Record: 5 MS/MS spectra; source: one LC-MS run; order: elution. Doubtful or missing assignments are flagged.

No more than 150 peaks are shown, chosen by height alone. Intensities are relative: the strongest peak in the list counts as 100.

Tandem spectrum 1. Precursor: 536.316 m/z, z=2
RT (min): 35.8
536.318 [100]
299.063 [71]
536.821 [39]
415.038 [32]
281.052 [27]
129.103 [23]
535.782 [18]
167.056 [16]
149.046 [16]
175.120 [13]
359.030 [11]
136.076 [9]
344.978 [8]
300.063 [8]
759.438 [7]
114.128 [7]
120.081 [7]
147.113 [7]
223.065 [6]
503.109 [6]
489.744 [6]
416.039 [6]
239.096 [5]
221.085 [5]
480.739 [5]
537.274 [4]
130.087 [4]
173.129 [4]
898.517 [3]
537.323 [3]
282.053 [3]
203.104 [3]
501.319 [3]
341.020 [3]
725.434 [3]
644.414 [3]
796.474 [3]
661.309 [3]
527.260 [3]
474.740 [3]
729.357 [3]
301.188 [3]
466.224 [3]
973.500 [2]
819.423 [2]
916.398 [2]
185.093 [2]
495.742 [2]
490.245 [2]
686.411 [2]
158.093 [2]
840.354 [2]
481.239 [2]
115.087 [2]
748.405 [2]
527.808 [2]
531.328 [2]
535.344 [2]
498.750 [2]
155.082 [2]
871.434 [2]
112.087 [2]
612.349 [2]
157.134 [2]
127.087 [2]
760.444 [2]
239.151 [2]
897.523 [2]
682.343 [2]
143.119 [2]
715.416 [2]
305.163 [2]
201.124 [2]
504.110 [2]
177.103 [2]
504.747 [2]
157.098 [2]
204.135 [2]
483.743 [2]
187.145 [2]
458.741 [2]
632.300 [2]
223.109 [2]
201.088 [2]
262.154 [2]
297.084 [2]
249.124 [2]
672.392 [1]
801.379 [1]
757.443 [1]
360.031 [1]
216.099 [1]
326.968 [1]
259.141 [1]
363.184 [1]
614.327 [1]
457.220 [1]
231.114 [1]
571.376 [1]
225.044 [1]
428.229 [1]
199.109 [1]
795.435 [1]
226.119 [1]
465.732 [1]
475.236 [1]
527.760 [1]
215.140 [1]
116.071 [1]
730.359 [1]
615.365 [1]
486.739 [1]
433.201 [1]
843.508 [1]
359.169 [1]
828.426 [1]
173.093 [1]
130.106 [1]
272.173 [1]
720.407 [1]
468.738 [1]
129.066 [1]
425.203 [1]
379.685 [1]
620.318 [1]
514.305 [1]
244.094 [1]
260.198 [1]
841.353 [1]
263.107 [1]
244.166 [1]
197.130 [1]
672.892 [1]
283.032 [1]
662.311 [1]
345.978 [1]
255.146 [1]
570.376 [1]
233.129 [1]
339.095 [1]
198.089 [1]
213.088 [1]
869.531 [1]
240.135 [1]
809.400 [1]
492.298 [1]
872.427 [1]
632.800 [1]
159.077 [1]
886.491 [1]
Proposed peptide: [Carbamidomethyl]-VRDIAIATR
Confidence in the match: likely, 65%
Lower-ranked matches: -
Fragment ions: 112.087 -> immonium R-17; 129.103 -> a1; 130.106 -> a1 isotope; 157.098 -> b1; 158.093 -> y1-17; 175.120 -> y1; 259.141 -> y2-17; 262.154 -> b4-18^2+; 428.229 -> b3; 514.305 -> y5-17; 527.808 -> p-17^2+; 531.328 -> y5; 536.318 -> p^2+; 536.821 -> p^2+ isotope; 537.323 -> p^2+ 2nd isotope; 612.349 -> b5; 644.414 -> y6; 725.434 -> b6; 759.438 -> y7; 760.444 -> y7 isotope; 796.474 -> b7; 869.531 -> a8; 897.523 -> b8; 898.517 -> y8-17

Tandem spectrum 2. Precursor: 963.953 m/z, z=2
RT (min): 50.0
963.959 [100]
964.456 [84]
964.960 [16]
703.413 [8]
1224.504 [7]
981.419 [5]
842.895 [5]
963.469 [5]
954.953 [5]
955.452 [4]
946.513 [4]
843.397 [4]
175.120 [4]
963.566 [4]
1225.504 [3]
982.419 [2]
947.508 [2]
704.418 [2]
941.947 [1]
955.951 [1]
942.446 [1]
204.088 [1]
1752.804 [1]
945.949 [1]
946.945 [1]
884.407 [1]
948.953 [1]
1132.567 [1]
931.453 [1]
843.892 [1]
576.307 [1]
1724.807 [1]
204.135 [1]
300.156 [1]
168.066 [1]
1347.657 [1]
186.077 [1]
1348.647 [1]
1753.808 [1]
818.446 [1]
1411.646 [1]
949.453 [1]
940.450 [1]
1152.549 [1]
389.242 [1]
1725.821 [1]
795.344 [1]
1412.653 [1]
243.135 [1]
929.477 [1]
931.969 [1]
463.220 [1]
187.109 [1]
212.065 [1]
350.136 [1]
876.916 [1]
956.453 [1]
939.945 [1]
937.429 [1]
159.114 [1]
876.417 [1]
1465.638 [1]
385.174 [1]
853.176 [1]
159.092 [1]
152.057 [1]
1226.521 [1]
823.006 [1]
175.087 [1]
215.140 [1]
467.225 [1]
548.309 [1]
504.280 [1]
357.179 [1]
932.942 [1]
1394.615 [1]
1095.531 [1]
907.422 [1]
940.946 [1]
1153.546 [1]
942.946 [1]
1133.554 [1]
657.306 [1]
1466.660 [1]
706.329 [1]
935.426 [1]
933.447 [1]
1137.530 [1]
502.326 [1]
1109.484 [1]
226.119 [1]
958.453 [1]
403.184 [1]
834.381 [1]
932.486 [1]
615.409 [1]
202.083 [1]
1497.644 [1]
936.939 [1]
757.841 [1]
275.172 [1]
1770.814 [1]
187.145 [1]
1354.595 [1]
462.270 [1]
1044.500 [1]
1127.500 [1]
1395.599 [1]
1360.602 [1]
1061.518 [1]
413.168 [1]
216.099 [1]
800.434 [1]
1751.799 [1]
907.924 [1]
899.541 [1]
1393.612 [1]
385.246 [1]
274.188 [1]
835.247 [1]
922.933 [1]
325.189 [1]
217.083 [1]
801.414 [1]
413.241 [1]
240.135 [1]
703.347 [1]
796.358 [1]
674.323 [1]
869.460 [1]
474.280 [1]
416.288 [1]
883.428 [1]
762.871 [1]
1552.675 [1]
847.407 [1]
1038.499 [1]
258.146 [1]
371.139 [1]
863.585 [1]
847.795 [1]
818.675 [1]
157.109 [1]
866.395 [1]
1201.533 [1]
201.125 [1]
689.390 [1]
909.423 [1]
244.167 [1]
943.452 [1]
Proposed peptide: LEGLGSSEADQDGLASTVR, carrying a sodium ion in place of a proton (+21.982 Da) at an undetermined site
Confidence in the match: very likely, 90%
Lower-ranked matches: -
From protein: Cytoskeleton-associated protein 4 (CKAP4, Q07065)
Fragment ions: 157.109 -> y1-18; 175.120 -> y1; 201.125 -> TV internal; 215.140 -> a2; 240.135 -> LGS-18 internal; 243.135 -> b2; 258.146 -> LGS internal; 274.188 -> y2; 300.156 -> b3; 357.179 -> EGLG internal; 385.246 -> a4; 413.241 -> b4; 462.270 -> y4; 703.413 -> y7; 704.418 -> y7 isotope; 757.841 -> y15^2+; 795.344 -> b8; 800.434 -> y8-18; 801.414 -> y8-17; 818.446 -> y8; 834.381 -> y17-17^2+; 842.895 -> y17^2+; 843.397 -> y17^2+ isotope; 843.892 -> y17^2+ 2nd isotope; 866.395 -> b9; 907.422 -> y18^2+; 907.924 -> y18^2+ isotope; 929.477 -> y9-17; 954.953 -> p-18^2+; 955.452 -> p-18^2+ isotope; 955.951 -> p-18^2+ 2nd isotope; 956.453 -> p-18^2+ 3rd isotope; 963.959 -> p^2+; 964.456 -> p^2+ isotope; 964.960 -> p^2+ 2nd isotope; 981.419 -> b10; 982.419 -> b10 isotope; 1044.500 -> y10-17; 1061.518 -> y10; 1109.484 -> b11; 1132.567 -> y11; 1224.504 -> b12; 1225.504 -> b12 isotope; 1394.615 -> b14; 1465.638 -> b15; 1497.644 -> y15-17; 1552.675 -> b16; 1724.807 -> a18; 1725.821 -> a18 isotope; 1752.804 -> b18; 1753.808 -> b18 isotope

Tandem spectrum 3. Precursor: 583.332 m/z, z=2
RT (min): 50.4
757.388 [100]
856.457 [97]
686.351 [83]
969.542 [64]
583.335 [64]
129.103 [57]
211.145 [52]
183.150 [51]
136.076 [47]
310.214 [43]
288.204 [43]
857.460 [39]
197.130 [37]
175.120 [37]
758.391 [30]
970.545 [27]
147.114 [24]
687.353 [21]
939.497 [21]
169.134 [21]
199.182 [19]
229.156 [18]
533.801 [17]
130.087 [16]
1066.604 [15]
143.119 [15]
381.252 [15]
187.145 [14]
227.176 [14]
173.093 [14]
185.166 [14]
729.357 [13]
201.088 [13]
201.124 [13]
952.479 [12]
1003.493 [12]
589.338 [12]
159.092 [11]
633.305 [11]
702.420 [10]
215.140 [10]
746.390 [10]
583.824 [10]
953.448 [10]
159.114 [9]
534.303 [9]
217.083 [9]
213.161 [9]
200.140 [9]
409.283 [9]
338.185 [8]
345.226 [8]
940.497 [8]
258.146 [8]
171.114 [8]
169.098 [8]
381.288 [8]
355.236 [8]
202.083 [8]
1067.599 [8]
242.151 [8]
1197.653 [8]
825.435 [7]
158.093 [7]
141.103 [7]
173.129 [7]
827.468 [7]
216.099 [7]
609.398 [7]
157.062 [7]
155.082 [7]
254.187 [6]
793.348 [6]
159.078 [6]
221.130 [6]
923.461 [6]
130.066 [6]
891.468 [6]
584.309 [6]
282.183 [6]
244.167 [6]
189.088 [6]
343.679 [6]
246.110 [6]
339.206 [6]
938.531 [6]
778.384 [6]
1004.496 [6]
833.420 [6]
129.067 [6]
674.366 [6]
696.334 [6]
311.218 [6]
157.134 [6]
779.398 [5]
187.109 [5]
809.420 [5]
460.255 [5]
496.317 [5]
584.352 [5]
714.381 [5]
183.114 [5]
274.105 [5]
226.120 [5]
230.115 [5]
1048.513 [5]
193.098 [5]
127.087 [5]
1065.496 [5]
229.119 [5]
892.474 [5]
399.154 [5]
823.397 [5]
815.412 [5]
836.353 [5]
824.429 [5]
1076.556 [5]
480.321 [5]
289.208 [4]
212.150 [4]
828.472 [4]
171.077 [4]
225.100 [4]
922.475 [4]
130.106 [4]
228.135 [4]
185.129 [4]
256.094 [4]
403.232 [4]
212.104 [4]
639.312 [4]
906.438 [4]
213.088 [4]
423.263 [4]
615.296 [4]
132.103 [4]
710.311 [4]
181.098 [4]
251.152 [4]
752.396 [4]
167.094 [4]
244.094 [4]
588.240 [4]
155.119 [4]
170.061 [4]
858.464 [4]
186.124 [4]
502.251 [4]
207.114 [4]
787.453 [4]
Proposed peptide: VPLVAPED[Carbamidomethyl]LR
Confidence in the match: likely, 65%
Lower-ranked matches: VPLVAPE[Carbamidomethyl]DLR (long shot, 10%)
The doubt is over which residue is modified.
Fragment ions (best match): 158.093 -> y1-17; 169.134 -> a2; 175.120 -> y1; 197.130 -> b2; 288.204 -> y2; 289.208 -> y2 isotope; 310.214 -> b3; 311.218 -> b3 isotope; 343.679 -> y5^2+; 381.252 -> PLVA internal; 381.288 -> a4; 399.154 -> PED[Carbamidomethyl] internal; 409.283 -> b4; 460.255 -> y3; 480.321 -> b5; 533.801 -> y9^2+; 534.303 -> y9^2+ isotope; 583.335 -> p^2+; 686.351 -> y5; 687.353 -> y5 isotope; 757.388 -> y6; 758.391 -> y6 isotope; 856.457 -> y7; 857.460 -> y7 isotope; 858.464 -> y7 2nd isotope; 969.542 -> y8; 970.545 -> y8 isotope; 1066.604 -> y9; 1067.599 -> y9 isotope

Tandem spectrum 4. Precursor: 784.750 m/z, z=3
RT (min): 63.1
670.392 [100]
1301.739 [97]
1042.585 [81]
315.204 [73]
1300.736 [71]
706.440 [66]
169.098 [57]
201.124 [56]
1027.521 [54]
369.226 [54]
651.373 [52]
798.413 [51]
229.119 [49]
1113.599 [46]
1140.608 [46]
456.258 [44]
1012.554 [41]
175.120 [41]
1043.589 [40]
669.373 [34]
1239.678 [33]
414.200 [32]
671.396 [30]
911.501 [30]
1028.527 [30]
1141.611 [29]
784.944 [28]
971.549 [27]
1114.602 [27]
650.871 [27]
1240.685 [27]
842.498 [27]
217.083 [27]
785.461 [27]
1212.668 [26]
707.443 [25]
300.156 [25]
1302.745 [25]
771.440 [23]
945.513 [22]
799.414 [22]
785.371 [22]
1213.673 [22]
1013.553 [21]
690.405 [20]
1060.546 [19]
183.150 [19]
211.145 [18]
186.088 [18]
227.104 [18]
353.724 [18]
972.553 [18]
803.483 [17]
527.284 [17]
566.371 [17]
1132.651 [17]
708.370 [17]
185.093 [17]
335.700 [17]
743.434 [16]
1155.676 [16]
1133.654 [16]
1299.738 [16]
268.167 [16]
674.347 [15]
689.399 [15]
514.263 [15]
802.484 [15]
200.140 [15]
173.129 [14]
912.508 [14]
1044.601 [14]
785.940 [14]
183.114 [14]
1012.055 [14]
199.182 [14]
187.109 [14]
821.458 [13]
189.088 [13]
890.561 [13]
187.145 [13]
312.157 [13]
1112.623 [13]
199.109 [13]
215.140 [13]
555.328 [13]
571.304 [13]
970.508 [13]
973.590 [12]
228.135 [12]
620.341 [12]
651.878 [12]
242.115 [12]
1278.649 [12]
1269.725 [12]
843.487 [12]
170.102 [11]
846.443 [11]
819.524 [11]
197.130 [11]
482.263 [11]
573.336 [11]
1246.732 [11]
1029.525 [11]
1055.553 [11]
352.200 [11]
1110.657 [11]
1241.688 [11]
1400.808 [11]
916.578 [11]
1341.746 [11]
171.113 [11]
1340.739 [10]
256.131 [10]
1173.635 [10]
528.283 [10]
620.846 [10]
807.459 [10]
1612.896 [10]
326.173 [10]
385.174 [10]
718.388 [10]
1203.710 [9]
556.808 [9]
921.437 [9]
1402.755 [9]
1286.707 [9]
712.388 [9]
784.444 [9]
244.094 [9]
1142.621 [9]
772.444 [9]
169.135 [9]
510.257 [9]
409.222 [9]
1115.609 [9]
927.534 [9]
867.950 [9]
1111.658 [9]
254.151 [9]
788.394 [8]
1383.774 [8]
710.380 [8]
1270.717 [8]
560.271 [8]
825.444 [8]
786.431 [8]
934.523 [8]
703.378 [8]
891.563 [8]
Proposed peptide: no confident match

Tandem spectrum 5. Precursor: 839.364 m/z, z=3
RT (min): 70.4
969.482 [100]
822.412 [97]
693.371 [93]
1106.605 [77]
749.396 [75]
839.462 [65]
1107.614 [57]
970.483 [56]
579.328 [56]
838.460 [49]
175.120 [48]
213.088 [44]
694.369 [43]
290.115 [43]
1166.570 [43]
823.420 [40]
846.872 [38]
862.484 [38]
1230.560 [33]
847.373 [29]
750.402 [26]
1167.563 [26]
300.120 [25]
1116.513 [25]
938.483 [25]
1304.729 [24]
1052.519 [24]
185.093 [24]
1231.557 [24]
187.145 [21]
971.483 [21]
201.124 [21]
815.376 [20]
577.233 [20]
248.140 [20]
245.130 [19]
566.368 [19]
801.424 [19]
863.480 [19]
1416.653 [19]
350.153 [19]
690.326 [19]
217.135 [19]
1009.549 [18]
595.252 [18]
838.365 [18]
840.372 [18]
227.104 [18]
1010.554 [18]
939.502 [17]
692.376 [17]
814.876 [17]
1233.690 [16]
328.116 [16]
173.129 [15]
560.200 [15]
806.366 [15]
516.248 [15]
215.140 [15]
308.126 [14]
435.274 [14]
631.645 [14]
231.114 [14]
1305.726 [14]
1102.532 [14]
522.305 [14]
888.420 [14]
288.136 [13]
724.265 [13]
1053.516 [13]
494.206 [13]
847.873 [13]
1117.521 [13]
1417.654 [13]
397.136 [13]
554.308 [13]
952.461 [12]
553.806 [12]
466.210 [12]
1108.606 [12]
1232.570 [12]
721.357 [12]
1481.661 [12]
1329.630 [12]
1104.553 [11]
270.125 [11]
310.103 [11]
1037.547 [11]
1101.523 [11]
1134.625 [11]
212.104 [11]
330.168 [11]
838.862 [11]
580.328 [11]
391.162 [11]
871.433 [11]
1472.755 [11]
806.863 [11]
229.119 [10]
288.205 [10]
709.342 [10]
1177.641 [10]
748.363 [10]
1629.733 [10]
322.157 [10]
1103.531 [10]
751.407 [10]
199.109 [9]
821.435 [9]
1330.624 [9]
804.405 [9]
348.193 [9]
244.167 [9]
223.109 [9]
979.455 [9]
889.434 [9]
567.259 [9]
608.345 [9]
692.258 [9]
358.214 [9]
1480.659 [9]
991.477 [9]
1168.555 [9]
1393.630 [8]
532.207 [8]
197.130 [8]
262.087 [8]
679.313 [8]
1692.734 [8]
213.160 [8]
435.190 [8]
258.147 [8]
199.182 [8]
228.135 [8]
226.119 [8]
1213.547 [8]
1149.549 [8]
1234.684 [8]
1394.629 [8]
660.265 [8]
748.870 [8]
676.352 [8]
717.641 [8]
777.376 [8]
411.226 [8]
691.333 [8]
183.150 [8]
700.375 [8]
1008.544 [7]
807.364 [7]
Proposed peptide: GSYWTLDPDSYNM[Oxidation]FENGSFLR as its M+1 isotope
Confidence in the match: near certain, 99%
Lower-ranked matches: -
Molecular formula: C113H155N27O37S
Fragment ions: 175.120 -> y1; 288.205 -> y2; 290.115 -> b3-18; 300.120 -> PDS internal; 308.126 -> b3; 328.116 -> DPD internal; 330.168 -> TLD internal; 348.193 -> SFL internal; 391.162 -> FEN internal; 435.274 -> y3; 466.210 -> a4; 494.206 -> b4; 516.248 -> WTLD internal; 522.305 -> y4; 567.259 -> a5; 579.328 -> y5; 580.328 -> y5 isotope; 595.252 -> b5; 676.352 -> y6-17; 690.326 -> b6-18; 691.333 -> b6-18 isotope; 693.371 -> y6; 694.369 -> y6 isotope; 724.265 -> PDSYNM[Oxidation] internal; 804.405 -> y7-18; 814.876 -> y14-64^2+; 815.376 -> y14-64^2+ isotope; 822.412 -> y7; 823.420 -> y7 isotope; 846.872 -> y14^2+; 847.373 -> y14^2+ isotope; 847.873 -> y14^2+ 2nd isotope; 952.461 -> y8-17; 969.482 -> y8; 970.483 -> y8 isotope; 971.483 -> y8 2nd isotope; 1052.519 -> y9-64; 1053.516 -> y9-64 isotope; 1116.513 -> y9; 1117.521 -> y9 isotope; 1166.570 -> y10-64; 1213.547 -> y10-17; 1230.560 -> y10; 1231.557 -> y10 isotope; 1232.570 -> y10 2nd isotope; 1329.630 -> y11-64; 1330.624 -> y11-64 isotope; 1393.630 -> y11; 1394.629 -> y11 isotope; 1416.653 -> y12-64; 1417.654 -> y12-64 isotope; 1480.659 -> y12; 1481.661 -> y12 isotope; 1692.734 -> y14

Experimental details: The biological material was derived from Homo sapiens. Experimental condition: strain: HSkMC; material: skeletal muscle cells; genotype: overexpression of Flag-tagged cFeimin; treatment: adenoviral infection; bait Flag-cFeimin; time: 48 h differentiation; extract: anti-Flag (DYKDDDK) agarose pull-down; fraction: gel region 50-75 kDa. Digestion: trypsin. Mass spectrometer Orbitrap Fusion, fragmentation HCD.